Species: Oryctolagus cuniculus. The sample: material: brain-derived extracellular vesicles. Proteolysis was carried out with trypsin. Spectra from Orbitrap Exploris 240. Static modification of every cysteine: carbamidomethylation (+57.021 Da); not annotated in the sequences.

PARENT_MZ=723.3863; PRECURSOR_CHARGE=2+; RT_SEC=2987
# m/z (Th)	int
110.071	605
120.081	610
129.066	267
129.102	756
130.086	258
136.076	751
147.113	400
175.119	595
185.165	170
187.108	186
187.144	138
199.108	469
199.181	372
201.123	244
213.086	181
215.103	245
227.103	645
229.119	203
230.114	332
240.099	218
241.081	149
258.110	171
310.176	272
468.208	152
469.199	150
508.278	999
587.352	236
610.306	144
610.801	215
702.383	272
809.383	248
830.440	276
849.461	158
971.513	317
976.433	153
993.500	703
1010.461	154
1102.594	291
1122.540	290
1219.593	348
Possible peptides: {"LLPEYQDAEIVR": "99%"}
Chemical formula: C65H104N16O21
Theoretical neutral mass: 1444.7562 Da
Error: +1.3 ppm
Share of listed intensity explained: 30%
Bonds covered: 7 of 11
From protein: MYG1 exonuclease (MYG1, G1T103)
Measured neutral mass: 1444.758 Da
Fragment assignments:
136.076	Imm-Y
175.119	y(1)
199.181	a(2)
587.352	y(5)
610.306	y(10)^2+
702.383	y(6)
830.440	y(7)
993.500	y(8)
1122.540	y(9)
1219.593	y(10)